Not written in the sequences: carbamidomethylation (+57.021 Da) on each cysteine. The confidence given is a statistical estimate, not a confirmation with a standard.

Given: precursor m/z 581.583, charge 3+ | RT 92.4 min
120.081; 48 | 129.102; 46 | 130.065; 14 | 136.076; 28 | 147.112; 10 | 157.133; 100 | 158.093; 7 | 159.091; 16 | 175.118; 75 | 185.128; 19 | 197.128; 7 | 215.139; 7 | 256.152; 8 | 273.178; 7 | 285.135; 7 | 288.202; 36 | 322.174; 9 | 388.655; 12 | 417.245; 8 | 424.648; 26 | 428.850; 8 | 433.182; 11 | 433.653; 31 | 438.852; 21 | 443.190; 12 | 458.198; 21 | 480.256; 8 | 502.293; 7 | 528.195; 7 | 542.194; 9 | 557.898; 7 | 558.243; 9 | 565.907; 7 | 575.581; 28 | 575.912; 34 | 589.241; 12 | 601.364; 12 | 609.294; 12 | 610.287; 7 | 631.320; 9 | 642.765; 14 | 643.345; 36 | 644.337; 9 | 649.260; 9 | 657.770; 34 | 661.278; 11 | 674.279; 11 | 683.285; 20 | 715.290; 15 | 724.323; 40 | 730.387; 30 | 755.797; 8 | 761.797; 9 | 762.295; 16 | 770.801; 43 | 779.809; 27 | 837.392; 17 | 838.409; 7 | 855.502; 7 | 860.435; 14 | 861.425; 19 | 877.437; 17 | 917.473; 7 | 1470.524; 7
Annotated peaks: y1 +R 175.118, y3 +LE 417.245, y5 +PE 643.345, y5 2+ 322.174, y6 +S 730.387, y7 +F 877.437, y9 2+ +FD(+37.95) 589.241, y10 2+ +H 657.770, y11 2+ +D 715.290, y12 2+ +E 779.809, b2 +AI 185.128, b7 2+ 433.653, y1-NH3 158.093, y10-NH3 2+ 649.260, y12-H2O 2+ 770.801, b7-H2O 2+ 424.648, a2 157.133, precursor-H2O 3+ 575.581, precursor-NH3 3+ 575.912, int HF 285.135, imm. F 120.081
Top candidate: AIEDHFDFSPELER plus a calcium ion in place of two protons (+37.947 Da), site not determined
P(correct): 90%
Protein: UTP--glucose-1-phosphate uridylyltransferase (BATR1942_15735, A0ABM5M1Q4); Organism: Bacillus atrophaeus

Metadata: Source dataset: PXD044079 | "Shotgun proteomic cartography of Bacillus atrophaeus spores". The origin of the sample is Bacillus atrophaeus ATCC 9372. The peptides result from digestion with trypsin. The experiment used Q Exactive HF as its mass spectrometer.